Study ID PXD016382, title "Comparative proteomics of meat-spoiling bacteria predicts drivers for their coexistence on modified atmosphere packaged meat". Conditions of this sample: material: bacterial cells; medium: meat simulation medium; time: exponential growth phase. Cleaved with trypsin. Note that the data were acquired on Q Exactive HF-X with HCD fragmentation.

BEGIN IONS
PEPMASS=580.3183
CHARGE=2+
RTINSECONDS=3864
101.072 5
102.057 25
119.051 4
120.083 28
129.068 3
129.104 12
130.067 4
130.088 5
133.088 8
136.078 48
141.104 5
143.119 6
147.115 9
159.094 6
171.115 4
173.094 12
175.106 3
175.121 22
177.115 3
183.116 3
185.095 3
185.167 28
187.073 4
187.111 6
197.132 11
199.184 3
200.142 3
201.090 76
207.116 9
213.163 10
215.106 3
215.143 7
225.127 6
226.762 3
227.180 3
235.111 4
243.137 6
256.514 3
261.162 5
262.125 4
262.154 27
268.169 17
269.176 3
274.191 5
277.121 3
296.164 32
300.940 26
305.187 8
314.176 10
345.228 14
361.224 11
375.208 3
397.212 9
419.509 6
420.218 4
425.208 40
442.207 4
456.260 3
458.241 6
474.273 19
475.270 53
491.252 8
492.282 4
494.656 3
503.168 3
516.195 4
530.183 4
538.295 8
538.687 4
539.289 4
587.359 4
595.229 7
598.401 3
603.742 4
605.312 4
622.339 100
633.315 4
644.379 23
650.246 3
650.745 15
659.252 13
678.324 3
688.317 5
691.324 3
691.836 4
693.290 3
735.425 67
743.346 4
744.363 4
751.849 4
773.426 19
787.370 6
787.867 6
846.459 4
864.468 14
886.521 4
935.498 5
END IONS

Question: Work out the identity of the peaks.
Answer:
- y(1), 175.12
- y(2), 262.15
- y(3), 361.22
- y(4), 475.27
- y(5), 622.34
- y(6), 735.43
- y(7), 864.47
- b(2), 225.13
- b(3), 296.16
- b(4), 425.21
- b(5), 538.30
- y(4)-NH3, 458.24
- y(5)-NH3, 605.31
- y(7)-H2O, 846.46
- b(2)-H2O, 207.12
- a(2), 197.13
- a(3), 268.17
- a(4), 397.21
- internal AE-CO, 173.09
- internal VS, 187.11
- internal AE, 201.09
- internal EL-CO, 215.14
- internal EL, 243.14
- internal LF, 261.16
- internal LAE, 314.18
- internal LFN, 375.21
- Q immonium, 101.07
- E immonium, 102.06
- F immonium, 120.08

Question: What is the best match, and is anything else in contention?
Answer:
1. [-17.0265]-QLAELFNVSR [99%]

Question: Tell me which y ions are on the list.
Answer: y1, y2, y3, y4, y5, y6 and y7.

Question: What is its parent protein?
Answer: GntR family transcriptional regulator (BTBSAS_10168, A0A1D2KX73, Brochothrix thermosphacta), residues 38 to 47.

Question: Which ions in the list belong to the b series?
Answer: b2, b3, b4 and b5.